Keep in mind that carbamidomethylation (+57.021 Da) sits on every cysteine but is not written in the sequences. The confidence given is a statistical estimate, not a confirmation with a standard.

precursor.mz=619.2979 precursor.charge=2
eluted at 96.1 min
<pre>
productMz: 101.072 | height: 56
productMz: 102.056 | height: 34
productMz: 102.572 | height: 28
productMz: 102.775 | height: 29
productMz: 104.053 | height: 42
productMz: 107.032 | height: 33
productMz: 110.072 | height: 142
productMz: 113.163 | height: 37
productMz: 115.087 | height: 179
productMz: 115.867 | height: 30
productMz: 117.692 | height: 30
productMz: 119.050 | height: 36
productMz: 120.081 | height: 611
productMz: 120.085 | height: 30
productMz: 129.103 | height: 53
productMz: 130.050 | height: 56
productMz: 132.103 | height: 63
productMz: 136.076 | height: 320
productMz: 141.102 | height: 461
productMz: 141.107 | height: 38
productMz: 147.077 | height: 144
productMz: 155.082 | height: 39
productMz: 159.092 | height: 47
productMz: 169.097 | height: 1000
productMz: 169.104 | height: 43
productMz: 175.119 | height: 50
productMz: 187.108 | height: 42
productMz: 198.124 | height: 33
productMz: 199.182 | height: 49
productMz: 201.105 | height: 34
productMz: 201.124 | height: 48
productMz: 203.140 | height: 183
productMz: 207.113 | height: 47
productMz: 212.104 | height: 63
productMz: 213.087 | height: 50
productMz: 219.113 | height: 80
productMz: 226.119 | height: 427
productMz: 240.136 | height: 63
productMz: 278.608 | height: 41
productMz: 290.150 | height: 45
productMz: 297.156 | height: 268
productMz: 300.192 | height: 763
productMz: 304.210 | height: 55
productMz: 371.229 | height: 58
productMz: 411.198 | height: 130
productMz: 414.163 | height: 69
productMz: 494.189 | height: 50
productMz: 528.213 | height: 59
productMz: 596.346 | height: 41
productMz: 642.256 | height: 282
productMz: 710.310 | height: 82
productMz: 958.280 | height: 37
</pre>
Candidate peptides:
* NPSDPMPQAPAL (very strong, 99%)
Calculated mass: 1236.5809 Da
Mass error: +0.3 ppm
Backbone bonds with an ion: 7 of 11
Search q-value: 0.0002
Neutral mass: 1236.581 Da
Order taken from the database: N1-P2, S3-D4, P5-M6, P7-Q8
Peaks accounted for: Imm-Q 101.072, Imm-M 104.053, y1 132.103, y2 203.140, b2 212.104, internal APA 240.136, internal PQA 297.156, y3 300.192, y4 371.229, b4 414.163, b5-NH3 494.189, internal PSDPM 528.213, y6 596.346, b6 642.256

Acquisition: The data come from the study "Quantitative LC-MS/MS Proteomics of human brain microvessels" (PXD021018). Organism: Homo sapiens. Label-free quantitative proteomics of microvessels isolated from human brain samples to measure drug-metabolizing enzymes, transporters and other proteins for use in physiologically based pharmacokinetic models. The samples are individual donor brains. Recorded for this sample: material: brain microvessels; extract: tryptic peptides (FASP). Proteolysis: trypsin. For these measurements the instrument was Q Exactive HF and fragmentation was done by HCD.